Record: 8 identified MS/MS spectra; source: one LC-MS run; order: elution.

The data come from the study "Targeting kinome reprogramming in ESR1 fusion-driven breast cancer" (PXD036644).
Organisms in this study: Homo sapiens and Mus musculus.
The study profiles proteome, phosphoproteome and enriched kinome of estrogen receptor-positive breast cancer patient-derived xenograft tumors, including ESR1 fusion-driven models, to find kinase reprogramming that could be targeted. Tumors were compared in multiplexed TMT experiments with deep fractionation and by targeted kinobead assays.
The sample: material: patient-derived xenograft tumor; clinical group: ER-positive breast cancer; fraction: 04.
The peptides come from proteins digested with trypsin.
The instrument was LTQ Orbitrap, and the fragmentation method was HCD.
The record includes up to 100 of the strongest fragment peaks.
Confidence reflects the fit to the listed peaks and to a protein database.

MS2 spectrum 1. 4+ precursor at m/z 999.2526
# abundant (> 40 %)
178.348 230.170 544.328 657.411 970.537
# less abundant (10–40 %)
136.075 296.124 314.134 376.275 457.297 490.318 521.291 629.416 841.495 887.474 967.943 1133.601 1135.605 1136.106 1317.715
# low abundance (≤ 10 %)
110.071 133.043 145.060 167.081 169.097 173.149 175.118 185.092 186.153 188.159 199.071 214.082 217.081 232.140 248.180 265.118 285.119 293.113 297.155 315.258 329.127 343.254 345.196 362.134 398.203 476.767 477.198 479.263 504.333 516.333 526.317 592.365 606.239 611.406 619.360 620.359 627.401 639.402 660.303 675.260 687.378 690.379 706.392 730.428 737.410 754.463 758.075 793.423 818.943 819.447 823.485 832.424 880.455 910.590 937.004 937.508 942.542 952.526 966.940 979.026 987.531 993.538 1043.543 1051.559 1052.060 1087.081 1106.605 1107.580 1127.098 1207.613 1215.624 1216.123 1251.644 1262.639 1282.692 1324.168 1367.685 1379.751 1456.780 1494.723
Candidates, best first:
* [+229.1629]-LNSLPSEYESGSAC[+57.0215]PAQTVHYRPINLSSSENK[+229.1629]	confident, 99%
Backbone bonds with an ion: 27 of 31
Residues the ladder does not order: S10-A13, P23-I24
Labelled peaks: 376.275 is y1, 490.318 is y2, 619.360 is y3, 706.392 is y4, 793.423 is y5, 880.455 is y6, 993.538 is y7, 1107.580 is y8, 1317.715 is y10, 737.410 is y11^2, 818.943 is y12^2, 887.474 is y13^2, 937.004 is y14^2, 987.531 is y15^2, 1051.559 is y16^2, 1087.081 is y17^2, 1135.605 is y18^2, 1215.624 is y19^2, 343.254 is b1, 457.297 is b2, 544.328 is b3, 657.411 is b4, 754.463 is b5, 841.495 is b6, 970.537 is b7, 1133.601 is b8, 1262.639 is b9, 1456.780 is y11-17, 979.026 is y15-17^2, 1127.098 is y18-17^2, 526.317 is b3-18, 639.402 is b4-18, 823.485 is b6-18, 952.526 is b7-18, 315.258 is a1, 516.333 is a3, 629.416 is a4, 942.542 is a7, 145.060 is internal SG, 167.081 is internal PS-18, 169.097 is internal PA, 185.092 is internal PS, 199.071 is internal SE-18, 217.081 is internal SE, 265.118 is internal EY-28, 293.113 is internal EY, 296.124 is internal PSE-18, 297.155 is internal PAQ, 314.134 is internal PSE, 329.127 is internal AC[+57.0215]P, 398.203 is internal PAQT, 477.198 is internal PSEY, 606.239 is internal PSEYE, 110.071 is H immonium, 133.043 is C(cam) immonium, 136.075 is Y immonium, 230.170 is cleaved tag, 819.447 is y12^2 isotope, 937.508 is y14^2 isotope, 1052.060 is y16^2 isotope, 1136.106 is y18^2 isotope

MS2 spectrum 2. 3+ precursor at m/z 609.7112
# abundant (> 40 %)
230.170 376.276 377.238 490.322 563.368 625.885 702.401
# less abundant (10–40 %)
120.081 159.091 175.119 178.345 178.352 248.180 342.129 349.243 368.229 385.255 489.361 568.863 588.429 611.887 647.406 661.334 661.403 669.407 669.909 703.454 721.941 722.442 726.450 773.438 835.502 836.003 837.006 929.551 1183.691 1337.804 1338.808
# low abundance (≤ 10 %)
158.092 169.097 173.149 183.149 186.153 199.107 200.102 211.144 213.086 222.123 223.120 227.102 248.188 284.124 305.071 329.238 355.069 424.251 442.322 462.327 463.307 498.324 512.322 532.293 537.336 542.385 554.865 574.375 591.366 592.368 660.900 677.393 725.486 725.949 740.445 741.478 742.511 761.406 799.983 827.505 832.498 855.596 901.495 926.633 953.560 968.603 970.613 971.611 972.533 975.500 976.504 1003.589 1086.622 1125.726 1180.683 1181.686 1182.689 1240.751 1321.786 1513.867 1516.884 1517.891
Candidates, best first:
* [+229.1629]-FLPDAQALK[+229.1629]PIR	confident, 99%
Backbone bonds with an ion: 10 of 11
Residues the ladder does not order: P10-I11
Labelled peaks: 175.119 is y1, 385.255 is y3, 742.511 is y4, 855.596 is y5, 926.633 is y6, 1125.726 is y8, 563.368 is y8^2, 1240.751 is y9, 1337.804 is y10, 669.407 is y10^2, 725.949 is y11^2, 377.238 is b1, 490.322 is b2, 702.401 is b4, 773.438 is b5, 901.495 is b6, 972.533 is b7, 721.941 is b9^2, 158.092 is y1-17, 368.229 is y3-17, 725.486 is y4-17, 660.900 is y10-17^2, 349.243 is a1, 462.327 is a2, 284.124 is internal PDA, 542.385 is internal ALK[+229.1629], 120.081 is F immonium, 230.170 is cleaved tag, 669.909 is y10^2 isotope, 722.442 is b9^2 isotope, 726.450 is y11^2 isotope, 1338.808 is y10 isotope

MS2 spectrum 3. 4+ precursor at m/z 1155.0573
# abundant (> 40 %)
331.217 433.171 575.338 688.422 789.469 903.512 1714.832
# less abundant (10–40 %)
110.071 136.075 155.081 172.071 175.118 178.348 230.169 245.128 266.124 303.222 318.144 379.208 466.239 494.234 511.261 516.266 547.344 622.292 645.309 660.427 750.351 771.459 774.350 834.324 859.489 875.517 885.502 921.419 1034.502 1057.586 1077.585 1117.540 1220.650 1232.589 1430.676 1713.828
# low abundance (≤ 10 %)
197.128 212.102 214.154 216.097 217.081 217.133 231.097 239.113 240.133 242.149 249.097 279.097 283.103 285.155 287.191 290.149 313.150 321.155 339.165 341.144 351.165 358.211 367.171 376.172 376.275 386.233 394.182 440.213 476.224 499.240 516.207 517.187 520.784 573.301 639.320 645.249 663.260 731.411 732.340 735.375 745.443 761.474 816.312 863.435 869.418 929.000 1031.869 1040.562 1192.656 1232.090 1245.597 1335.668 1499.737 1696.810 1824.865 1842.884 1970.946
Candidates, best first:
* [+229.1629]-TPFITNPGYDTENGIQLPGTTHQQPSVGQQM[+15.9949]IFEEHGFR	probable, 90%
Backbone bonds with an ion: 15 of 38
Residues the ladder does not order: P2-F3, P7-G8, T11-M31, G37-F38
Labelled peaks: 175.118 is y1, 379.208 is y3, 516.266 is y4, 645.309 is y5, 774.350 is y6, 921.419 is y7, 1034.502 is y8, 331.217 is b1, 575.338 is b3, 688.422 is b4, 789.469 is b5, 903.512 is b6, 1057.586 is b8, 1220.650 is b9, 1335.668 is b10, 499.240 is y4-17, 1117.540 is y9-64, 1245.597 is y10-64, 1430.676 is y12-64, 1713.828 is y15-64, 771.459 is b5-18, 885.502 is b6-18, 1040.562 is b8-17, 303.222 is a1, 547.344 is a3, 660.427 is a4, 761.474 is a5, 875.517 is a6, 1192.656 is a9, 155.081 is internal PG, 172.071 is internal NG, 212.102 is internal NP, 214.154 is internal IQ-28, 216.097 is internal TN, 217.081 is internal DT, 217.133 is internal PF-28, 231.097 is internal TE, 239.113 is internal TH, 242.149 is internal IQ, 245.128 is internal PF, 266.124 is internal HQ, 279.097 is internal YD, 285.155 is internal NGI, 313.150 is internal TNP, 318.144 is internal PGY, 358.211 is internal PFI, 367.171 is internal THQ, 394.182 is internal HQQ, 433.171 is internal PGYD, 494.234 is internal PGTTH, 573.301 is internal PFITN, 622.292 is internal PGTTHQ, 663.260 is internal PGYDTE, 110.071 is H immonium, 136.075 is Y immonium, 230.169 is cleaved tag, 1714.832 is y15-64 isotope

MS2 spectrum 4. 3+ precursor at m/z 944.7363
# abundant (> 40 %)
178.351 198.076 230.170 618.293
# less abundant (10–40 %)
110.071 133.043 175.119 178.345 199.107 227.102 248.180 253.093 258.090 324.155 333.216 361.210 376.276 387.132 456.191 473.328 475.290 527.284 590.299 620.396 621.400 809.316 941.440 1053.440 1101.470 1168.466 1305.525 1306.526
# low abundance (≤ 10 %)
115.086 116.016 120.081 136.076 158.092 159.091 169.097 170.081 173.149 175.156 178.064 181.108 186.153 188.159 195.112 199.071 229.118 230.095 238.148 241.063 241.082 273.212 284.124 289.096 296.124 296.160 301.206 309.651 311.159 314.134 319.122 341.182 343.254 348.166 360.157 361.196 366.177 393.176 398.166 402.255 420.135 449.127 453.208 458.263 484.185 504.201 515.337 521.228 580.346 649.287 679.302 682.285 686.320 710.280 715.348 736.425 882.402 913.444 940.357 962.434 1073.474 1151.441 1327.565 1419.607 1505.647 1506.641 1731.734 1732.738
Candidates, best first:
* [+229.1629]-MPC[+57.0215]PPEC[+57.0215]PESLHDLMC[+57.0215]QC[+57.0215]WR	confident, 99%
Backbone bonds with an ion: 16 of 19
Residues the ladder does not order: P5-E6, P8-E9, S10-L11
Labelled peaks: 175.119 is y1, 361.196 is y2, 521.228 is y3, 649.287 is y4, 809.316 is y5, 940.357 is y6, 1053.440 is y7, 1168.466 is y8, 1305.525 is y9, 1505.647 is y11, 1731.734 is y13, 361.210 is b1, 458.263 is b2, 618.293 is b3, 715.348 is b4, 941.440 is b6, 1101.470 is b7, 1327.565 is b9, 158.092 is y1-17, 504.201 is y3-17, 1151.441 is y8-17, 333.216 is a1, 590.299 is a3, 913.444 is a6, 1073.474 is a7, 296.124 is internal PES-18, 314.134 is internal PES, 324.155 is internal PPE, 360.157 is internal DLM, 366.177 is internal LHD, 387.132 is internal PEC[+57.0215], 420.135 is internal MC[+57.0215]Q, 449.127 is internal C[+57.0215]QC[+57.0215], 453.208 is internal SLHD, 484.185 is internal C[+57.0215]PPE, 679.302 is internal PESLHD, 710.280 is internal PPEC[+57.0215]PE, 110.071 is H immonium, 133.043 is C(cam) immonium, 159.091 is W immonium, 230.170 is cleaved tag, 1306.526 is y9 isotope, 1732.738 is y13 isotope

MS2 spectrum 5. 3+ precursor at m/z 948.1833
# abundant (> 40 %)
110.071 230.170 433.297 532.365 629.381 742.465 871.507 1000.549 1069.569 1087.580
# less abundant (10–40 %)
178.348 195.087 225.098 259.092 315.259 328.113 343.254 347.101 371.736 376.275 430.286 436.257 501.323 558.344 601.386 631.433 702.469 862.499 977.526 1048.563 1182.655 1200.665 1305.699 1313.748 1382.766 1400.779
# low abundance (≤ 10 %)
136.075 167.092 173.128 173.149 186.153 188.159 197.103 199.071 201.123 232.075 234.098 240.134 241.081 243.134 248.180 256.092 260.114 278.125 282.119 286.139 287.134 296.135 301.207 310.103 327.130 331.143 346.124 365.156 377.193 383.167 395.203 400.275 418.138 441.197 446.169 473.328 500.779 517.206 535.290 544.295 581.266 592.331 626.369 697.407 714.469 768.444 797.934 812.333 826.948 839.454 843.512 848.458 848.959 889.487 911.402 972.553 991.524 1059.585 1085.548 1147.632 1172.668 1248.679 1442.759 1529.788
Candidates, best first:
* [+229.1629]-ISAGAIEESILSHGTVADC[+57.0215]AVVGK[+229.1629]	confident, 99%
Backbone bonds with an ion: 23 of 23
Residues the ladder does not order: none
Labelled peaks: 376.275 is y1, 433.297 is y2, 532.365 is y3, 631.433 is y4, 702.469 is y5, 862.499 is y6, 977.526 is y7, 1048.563 is y8, 1147.632 is y9, 1248.679 is y10, 1305.699 is y11, 1442.759 is y12, 1529.788 is y13, 343.254 is b1, 430.286 is b2, 501.323 is b3, 558.344 is b4, 629.381 is b5, 742.465 is b6, 871.507 is b7, 1000.549 is b8, 1087.580 is b9, 1200.665 is b10, 1313.748 is b11, 1400.779 is b12, 797.934 is b14^2, 848.458 is b15^2, 1069.569 is b9-18, 1182.655 is b10-18, 1382.766 is b12-18, 839.454 is b15-18^2, 315.259 is a1, 473.328 is a3, 601.386 is a5, 714.469 is a6, 843.512 is a7, 972.553 is a8, 1059.585 is a9, 1172.668 is a10, 167.092 is internal HG-28, 173.128 is internal SI-28, 195.087 is internal HG, 197.103 is internal SH-28, 201.123 is internal SI, 225.098 is internal SH, 232.075 is internal C[+57.0215]A, 241.081 is internal EE-18, 243.134 is internal IE, 259.092 is internal EE, 278.125 is internal HGT-18, 282.119 is internal SHG, 286.139 is internal VAD, 287.134 is internal SAGA, 296.135 is internal HGT, 328.113 is internal EES-18, 331.143 is internal C[+57.0215]AV, 346.124 is internal EES, 347.101 is internal ADC[+57.0215], 383.167 is internal SHGT, 395.203 is internal LSHG, 418.138 is internal ADC[+57.0215]A, 446.169 is internal VADC[+57.0215], 110.071 is H immonium, 230.170 is cleaved tag, 848.959 is b15^2 isotope

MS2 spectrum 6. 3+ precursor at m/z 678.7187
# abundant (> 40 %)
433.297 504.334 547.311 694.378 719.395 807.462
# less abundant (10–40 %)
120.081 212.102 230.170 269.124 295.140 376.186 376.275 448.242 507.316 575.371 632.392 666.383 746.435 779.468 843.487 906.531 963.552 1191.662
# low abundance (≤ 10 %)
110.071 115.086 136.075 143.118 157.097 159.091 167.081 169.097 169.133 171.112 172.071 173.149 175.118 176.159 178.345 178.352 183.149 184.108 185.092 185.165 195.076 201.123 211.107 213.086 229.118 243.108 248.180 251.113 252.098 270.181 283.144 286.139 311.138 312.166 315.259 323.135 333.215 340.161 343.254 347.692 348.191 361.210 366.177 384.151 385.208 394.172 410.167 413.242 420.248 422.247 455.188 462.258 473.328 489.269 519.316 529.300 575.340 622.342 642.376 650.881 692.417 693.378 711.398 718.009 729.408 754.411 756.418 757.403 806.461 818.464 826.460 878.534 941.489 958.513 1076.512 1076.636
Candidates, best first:
* [+229.1629]-MSVFIVGIDPNGAAGK[+229.1629]	confident, 99%
Backbone bonds with an ion: 15 of 15
Residues the ladder does not order: none
Labelled peaks: 376.275 is y1, 433.297 is y2, 504.334 is y3, 575.371 is y4, 632.392 is y5, 746.435 is y6, 843.487 is y7, 422.247 is y7^2, 958.513 is y8, 361.210 is b1, 448.242 is b2, 547.311 is b3, 694.378 is b4, 807.462 is b5, 906.531 is b6, 963.552 is b7, 1076.636 is b8, 1191.662 is b9, 729.408 is y6-17, 826.460 is y7-17, 941.489 is y8-17, 529.300 is b3-18, 333.215 is a1, 420.248 is a2, 519.316 is a3, 666.383 is a4, 779.468 is a5, 878.534 is a6, 143.118 is internal GI-28, 157.097 is internal VG, 171.112 is internal GI, 172.071 is internal NG, 184.108 is internal PN-28, 185.092 is internal DP-28, 201.123 is internal ID-28, 212.102 is internal PN, 213.086 is internal DP, 229.118 is internal ID, 243.108 is internal NGA, 269.124 is internal PNG, 270.181 is internal IVG, 286.139 is internal GID, 340.161 is internal PNGA, 384.151 is internal DPNG, 385.208 is internal VGID, 120.081 is F immonium, 230.170 is cleaved tag

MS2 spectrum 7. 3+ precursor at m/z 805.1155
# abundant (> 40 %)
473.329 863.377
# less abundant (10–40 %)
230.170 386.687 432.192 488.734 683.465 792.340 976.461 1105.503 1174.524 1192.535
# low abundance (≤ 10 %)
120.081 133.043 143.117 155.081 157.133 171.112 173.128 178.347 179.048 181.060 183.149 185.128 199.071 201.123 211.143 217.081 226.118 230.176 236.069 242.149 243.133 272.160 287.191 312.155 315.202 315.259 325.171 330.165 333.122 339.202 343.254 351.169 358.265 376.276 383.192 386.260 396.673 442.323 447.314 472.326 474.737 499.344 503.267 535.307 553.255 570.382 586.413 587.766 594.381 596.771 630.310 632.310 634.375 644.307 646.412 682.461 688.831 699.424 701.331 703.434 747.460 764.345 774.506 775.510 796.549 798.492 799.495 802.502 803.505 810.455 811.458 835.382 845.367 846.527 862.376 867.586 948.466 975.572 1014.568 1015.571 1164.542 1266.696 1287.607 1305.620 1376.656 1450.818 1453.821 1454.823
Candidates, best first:
* [+229.1629]-GTDEC[+57.0215]AIESIAVAAIPIPK[+229.1629]	confident, 99%
Backbone bonds with an ion: 16 of 18
Residues the ladder does not order: T2-D3, V12-A13
Labelled peaks: 376.276 is y1, 473.329 is y2, 586.413 is y3, 683.465 is y4, 796.549 is y5, 867.586 is y6, 287.191 is b1, 503.267 is b3, 632.310 is b4, 792.340 is b5, 863.377 is b6, 976.461 is b7, 1105.503 is b8, 1192.535 is b9, 1305.620 is b10, 1376.656 is b11, 358.265 is y1-18, 646.412 is y11-17^2, 802.502 is y14-18^2, 845.367 is b6-18, 1174.524 is b9-18, 1287.607 is b10-18, 764.345 is a5, 835.382 is a6, 948.466 is a7, 1164.542 is a9, 143.117 is internal AV-28, 157.133 is internal AI-28, 171.112 is internal AV, 173.128 is internal SI-28, 183.149 is internal IP-28, 185.128 is internal AI, 199.071 is internal TD-18, 201.123 is internal SI, 211.143 is internal IP, 217.081 is internal TD, 242.149 is internal AVA, 243.133 is internal IE, 272.160 is internal SIA, 312.155 is internal IES-18, 330.165 is internal IES, 133.043 is C(cam) immonium, 230.170 is cleaved tag
Probable co-eluting peptide: [+229.1629]-LVQEVTDFAK[+229.1629] (2+), giving 442.323 is b2, 447.314 is y2, 570.382 is b3, 594.381 is y3, 699.424 is b4, 798.492 is b5, 810.455 is y5, 1014.568 is b7

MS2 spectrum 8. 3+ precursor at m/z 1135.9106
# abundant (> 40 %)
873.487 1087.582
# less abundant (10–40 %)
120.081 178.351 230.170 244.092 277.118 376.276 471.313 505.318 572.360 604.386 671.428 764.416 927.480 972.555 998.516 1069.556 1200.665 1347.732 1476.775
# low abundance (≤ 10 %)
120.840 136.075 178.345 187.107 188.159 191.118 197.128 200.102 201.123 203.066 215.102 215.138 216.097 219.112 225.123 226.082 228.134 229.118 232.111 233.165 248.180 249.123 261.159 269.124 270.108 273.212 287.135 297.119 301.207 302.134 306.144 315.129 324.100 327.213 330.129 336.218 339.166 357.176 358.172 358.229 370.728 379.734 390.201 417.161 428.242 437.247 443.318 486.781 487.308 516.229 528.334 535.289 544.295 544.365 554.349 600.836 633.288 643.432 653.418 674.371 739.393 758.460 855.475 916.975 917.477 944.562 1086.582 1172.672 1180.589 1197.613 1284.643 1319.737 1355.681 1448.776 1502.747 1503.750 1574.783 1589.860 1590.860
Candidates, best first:
* [+229.1629]-AGLTVSDVDIFEINEAFASQAAYC[+57.0215]VEK[+229.1629]	confident, 99%
Backbone bonds with an ion: 24 of 26
Residues the ladder does not order: N14-A16
Labelled peaks: 376.276 is y1, 505.318 is y2, 604.386 is y3, 764.416 is y4, 927.480 is y5, 998.516 is y6, 1069.556 is y7, 1197.613 is y8, 1284.643 is y9, 1355.681 is y10, 1502.747 is y11, 301.207 is b1, 358.229 is b2, 471.313 is b3, 572.360 is b4, 671.428 is b5, 758.460 is b6, 873.487 is b7, 972.555 is b8, 1087.582 is b9, 1200.665 is b10, 1347.732 is b11, 1476.775 is b12, 1589.860 is b13, 487.308 is y2-18, 1180.589 is y8-17, 554.349 is b4-18, 653.418 is b5-18, 855.475 is b7-18, 273.212 is a1, 443.318 is a3, 544.365 is a4, 643.432 is a5, 944.562 is a8, 1172.672 is a10, 1319.737 is a11, 1448.776 is a12, 187.107 is internal VS, 191.118 is internal AF-28, 197.128 is internal LT-18, 200.102 is internal QA, 201.123 is internal TV, 203.066 is internal SD, 215.102 is internal DV, 215.138 is internal LT, 216.097 is internal SQ, 219.112 is internal AF, 226.082 is internal NE-18, 228.134 is internal IN, 229.118 is internal DI, 233.165 is internal IF-28, 244.092 is internal NE, 249.123 is internal FE-28, 261.159 is internal IF, 269.124 is internal ASQ-18, 277.118 is internal FE, 287.135 is internal ASQ, 297.119 is internal NEA-18, 302.134 is internal VSD, 306.144 is internal FAS, 315.129 is internal NEA, 324.100 is internal YC[+57.0215], 330.129 is internal DVD, 339.166 is internal EIN-18, 357.176 is internal EIN, 358.172 is internal ASQA, 390.201 is internal IFE, 417.161 is internal SDVD, 120.081 is F immonium, 136.075 is Y immonium, 230.170 is cleaved tag, 1503.750 is y11 isotope, 1590.860 is b13 isotope